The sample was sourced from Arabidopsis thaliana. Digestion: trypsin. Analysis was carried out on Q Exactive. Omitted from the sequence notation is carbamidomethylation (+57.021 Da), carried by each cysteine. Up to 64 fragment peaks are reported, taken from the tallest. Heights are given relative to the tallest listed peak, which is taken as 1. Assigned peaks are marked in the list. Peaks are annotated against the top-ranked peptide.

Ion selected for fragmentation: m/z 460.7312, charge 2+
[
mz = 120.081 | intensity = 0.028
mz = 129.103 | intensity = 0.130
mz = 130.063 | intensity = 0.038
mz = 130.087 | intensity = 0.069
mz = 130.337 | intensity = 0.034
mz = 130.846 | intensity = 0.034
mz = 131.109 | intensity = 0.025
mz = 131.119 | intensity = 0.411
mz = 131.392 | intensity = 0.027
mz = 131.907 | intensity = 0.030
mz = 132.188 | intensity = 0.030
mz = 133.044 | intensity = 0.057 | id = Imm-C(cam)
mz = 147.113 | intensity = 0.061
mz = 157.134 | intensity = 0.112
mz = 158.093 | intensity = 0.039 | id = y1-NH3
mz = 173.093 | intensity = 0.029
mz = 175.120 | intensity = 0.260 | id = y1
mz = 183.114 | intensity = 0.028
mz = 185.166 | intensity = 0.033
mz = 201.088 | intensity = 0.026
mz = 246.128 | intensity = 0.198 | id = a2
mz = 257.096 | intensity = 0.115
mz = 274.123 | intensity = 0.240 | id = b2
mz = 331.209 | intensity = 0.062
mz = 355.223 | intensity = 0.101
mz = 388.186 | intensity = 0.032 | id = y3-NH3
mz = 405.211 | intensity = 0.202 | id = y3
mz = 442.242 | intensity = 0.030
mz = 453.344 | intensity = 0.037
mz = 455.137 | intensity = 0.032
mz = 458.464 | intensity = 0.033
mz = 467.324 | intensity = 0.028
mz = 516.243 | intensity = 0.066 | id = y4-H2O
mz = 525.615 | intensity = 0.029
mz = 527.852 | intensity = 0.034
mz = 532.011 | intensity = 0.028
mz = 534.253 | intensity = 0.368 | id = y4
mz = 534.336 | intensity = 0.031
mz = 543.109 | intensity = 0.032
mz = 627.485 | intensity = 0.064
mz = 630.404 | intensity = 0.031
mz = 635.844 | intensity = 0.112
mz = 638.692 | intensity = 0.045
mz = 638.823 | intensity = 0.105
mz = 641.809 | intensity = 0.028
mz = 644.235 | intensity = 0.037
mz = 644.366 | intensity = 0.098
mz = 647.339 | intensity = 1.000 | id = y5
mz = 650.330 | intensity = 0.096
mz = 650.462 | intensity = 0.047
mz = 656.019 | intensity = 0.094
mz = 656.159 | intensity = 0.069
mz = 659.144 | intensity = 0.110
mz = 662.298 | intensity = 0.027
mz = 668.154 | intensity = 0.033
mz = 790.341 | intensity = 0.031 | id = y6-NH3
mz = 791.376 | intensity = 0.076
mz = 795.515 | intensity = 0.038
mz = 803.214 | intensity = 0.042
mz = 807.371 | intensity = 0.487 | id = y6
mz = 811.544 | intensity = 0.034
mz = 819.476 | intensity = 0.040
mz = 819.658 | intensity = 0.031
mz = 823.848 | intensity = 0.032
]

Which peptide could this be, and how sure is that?
1. LCLETER: high

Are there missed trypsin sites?
None present.

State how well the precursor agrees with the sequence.
+4.9 ppm, based on a calculated m/z of 460.7289.